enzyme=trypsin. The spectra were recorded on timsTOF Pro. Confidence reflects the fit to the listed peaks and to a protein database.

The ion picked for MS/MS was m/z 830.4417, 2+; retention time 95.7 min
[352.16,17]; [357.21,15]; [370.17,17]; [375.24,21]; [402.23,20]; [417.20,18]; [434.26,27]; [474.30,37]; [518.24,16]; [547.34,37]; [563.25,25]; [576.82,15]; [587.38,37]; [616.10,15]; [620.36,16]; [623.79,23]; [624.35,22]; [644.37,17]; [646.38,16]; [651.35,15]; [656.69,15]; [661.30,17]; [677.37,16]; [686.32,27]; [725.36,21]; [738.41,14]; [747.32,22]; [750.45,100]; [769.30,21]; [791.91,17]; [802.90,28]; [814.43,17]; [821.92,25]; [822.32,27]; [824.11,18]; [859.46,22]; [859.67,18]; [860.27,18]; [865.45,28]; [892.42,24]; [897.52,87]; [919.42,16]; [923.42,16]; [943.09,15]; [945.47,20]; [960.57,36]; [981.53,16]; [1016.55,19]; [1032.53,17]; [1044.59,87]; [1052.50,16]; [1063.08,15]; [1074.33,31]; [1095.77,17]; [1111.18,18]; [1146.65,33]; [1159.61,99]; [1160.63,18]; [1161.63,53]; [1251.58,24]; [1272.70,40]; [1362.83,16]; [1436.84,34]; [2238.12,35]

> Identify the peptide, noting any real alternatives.
GQTTLDFFYLVISR (0.99)

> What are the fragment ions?
| m/z | ion |
|---|---|
| 375.24 | y_3 |
| 474.30 | y_4 |
| 587.38 | y_5 |
| 750.45 | y_6 |
| 897.52 | y_7 |
| 1044.59 | y_8 |
| 1159.61 | y_9 |
| 1272.70 | y_10 |
| 370.17 | b_4-H2O |
| 892.42 | b_8-H2O |
| 821.92 | precursor-NH3++ |

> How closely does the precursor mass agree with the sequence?
The theoretical m/z is 830.4407, which gives an error of +1.2 ppm.

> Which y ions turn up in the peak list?
y3, y4, y5, y6, y7, y8, y9 and y10.

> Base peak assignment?
The ion y_6 gives the peak at m/z 750.45; it corresponds to the last 6 residues (YLVISR), charge 1+.